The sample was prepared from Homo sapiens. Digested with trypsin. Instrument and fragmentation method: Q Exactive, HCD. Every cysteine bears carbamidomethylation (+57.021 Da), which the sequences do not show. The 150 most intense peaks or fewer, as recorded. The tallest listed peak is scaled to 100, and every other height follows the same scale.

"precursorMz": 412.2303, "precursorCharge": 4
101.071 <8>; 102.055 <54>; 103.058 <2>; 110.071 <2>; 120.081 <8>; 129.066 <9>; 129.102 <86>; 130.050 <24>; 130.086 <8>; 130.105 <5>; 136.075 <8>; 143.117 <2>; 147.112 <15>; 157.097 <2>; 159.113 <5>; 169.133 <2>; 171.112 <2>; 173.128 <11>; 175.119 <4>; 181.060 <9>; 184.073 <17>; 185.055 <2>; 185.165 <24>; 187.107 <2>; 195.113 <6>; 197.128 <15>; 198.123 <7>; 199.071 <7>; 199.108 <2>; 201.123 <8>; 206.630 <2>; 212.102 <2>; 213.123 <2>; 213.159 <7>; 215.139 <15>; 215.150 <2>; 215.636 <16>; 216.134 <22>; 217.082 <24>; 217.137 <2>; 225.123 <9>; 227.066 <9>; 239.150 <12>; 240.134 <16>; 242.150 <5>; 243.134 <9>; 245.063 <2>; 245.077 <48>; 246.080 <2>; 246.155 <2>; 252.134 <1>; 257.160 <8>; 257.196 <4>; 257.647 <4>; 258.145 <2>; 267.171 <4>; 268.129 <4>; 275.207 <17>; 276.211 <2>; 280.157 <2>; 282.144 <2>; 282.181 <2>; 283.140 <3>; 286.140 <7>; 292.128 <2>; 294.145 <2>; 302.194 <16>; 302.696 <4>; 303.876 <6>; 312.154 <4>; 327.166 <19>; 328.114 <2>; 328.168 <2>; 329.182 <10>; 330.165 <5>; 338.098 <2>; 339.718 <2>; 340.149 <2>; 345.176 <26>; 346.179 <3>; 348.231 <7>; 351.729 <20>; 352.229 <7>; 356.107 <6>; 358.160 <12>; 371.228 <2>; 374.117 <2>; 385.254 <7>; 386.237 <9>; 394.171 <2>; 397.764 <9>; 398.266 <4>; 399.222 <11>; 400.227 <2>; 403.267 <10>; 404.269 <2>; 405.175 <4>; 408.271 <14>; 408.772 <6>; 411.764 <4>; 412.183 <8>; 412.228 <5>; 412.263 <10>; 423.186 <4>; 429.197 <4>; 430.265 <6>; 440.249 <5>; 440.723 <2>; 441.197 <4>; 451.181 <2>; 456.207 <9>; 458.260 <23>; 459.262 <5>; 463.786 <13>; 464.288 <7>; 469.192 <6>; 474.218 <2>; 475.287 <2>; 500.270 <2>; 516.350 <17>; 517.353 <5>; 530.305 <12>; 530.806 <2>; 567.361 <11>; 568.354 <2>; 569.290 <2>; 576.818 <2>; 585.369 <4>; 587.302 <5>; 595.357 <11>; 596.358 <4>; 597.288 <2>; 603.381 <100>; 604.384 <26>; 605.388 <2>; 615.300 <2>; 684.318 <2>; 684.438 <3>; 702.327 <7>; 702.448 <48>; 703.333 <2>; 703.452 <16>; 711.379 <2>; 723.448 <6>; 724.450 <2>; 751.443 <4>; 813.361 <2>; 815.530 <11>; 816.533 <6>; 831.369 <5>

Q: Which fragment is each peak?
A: 147.112 y1 +K, 275.207 y2 +K, 403.267 y3 +Q, 516.350 y4 +L, 603.381 y5 +S, 302.194 y5^2, 702.448 y6 +V, 351.729 y6^2, 815.530 y7 +L, 408.271 y7^2, 530.305 y9^2 +DE, 216.134 b2 +SK, 345.176 b3 +Q(deam), 458.260 b4 +L, 587.302 b5 +E, 702.327 b6 +D, 831.369 b7 +E, 129.102 y1-H2O, 130.086 y1-NH3, 257.196 y2-H2O, 385.254 y3-H2O, 386.237 y3-NH3, 585.369 y5-H2O, 684.438 y6-H2O, 463.786 y8-H2O^2, 198.123 b2-H2O, 199.108 b2-NH3, 327.166 b3-H2O, 440.249 b4-H2O, 569.290 b5-H2O, 684.318 b6-H2O, 813.361 b7-H2O, 430.265 a4, 412.228 precursor^4, 329.182 int SLQ, 340.149 int LED-H2O, 356.107 int EDE-H2O, 358.160 int LED, 371.228 int KQ(deam)L, 374.117 int EDE, 500.270 int KQ(deam)LE, 101.071 Imm-Q, 102.055 Imm-E, 103.058 Imm-E+i, 130.105 y1-H2O+i, 217.137 b2+i, 276.211 y2+i, 302.696 y5^2+i, 328.168 b3-H2O+i, 346.179 b3+i, 352.229 y6^2+i, 404.269 y3+i, 408.772 y7^2+i, 459.262 b4+i, 464.288 y8-H2O^2+i, 517.353 y4+i, 530.806 y9^2+i, 604.384 y5+i, 605.388 y5+2i, 703.333 b6+i, 703.452 y6+i, 816.533 y7+i

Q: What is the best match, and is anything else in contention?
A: SKQ(deam)LEDELVSLQKK, probability 99%

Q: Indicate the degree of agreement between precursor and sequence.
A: Calc. m/z 412.2306, error -0.8 ppm.

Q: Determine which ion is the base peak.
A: m/z 603.381 = y5; the last 5 residues (SLQKK), charge 1+.

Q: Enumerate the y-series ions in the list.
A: y1, y2, y3, y4, y5, y6, y7 and y9.

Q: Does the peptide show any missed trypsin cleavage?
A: The enzyme failed to cut after K2 and K13, giving a count of 2.